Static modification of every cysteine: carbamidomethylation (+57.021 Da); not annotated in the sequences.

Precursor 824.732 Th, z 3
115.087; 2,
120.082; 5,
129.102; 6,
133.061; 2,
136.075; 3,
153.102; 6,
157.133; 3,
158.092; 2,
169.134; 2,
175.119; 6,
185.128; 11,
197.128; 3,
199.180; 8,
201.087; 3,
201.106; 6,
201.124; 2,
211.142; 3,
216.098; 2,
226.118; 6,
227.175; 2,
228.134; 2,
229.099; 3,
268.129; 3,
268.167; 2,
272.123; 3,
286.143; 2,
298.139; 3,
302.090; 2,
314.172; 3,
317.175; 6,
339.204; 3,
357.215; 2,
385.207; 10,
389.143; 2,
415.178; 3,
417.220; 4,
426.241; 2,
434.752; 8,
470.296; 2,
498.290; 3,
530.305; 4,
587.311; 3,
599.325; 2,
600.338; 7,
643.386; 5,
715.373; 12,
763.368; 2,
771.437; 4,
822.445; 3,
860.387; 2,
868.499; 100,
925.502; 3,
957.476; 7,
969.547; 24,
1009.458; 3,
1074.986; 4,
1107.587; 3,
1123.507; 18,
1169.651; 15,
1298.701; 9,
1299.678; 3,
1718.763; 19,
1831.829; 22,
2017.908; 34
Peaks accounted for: 136.075 immonium Y | 158.092 y1-NH3 | 175.119 y1 | 199.180 a2 | 226.118 int GAP | 227.175 b2 | 298.139 int APE | 415.178 int PMW | 715.373 y6 | 957.476 y10 | 1009.458 y19(2+) | 1074.986 y20(2+) | 1123.507 y21(2+) | 1718.763 y17 | 1831.829 y18 | 2017.908 y19
Top candidate: IIPMWLSETSTAYGGGAPELSNR and a sodium ion in place of a proton (+21.982 Da), position not fixed by the fragments, 40%
Measured neutral mass: 2471.174 Da

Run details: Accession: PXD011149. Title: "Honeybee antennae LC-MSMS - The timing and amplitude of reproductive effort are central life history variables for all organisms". Material from Apis mellifera was analysed. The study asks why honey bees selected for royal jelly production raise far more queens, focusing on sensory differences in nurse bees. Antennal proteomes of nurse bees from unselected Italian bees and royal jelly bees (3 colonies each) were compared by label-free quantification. The proteins underwent trypsin digestion. The peptides were measured on Q Exactive.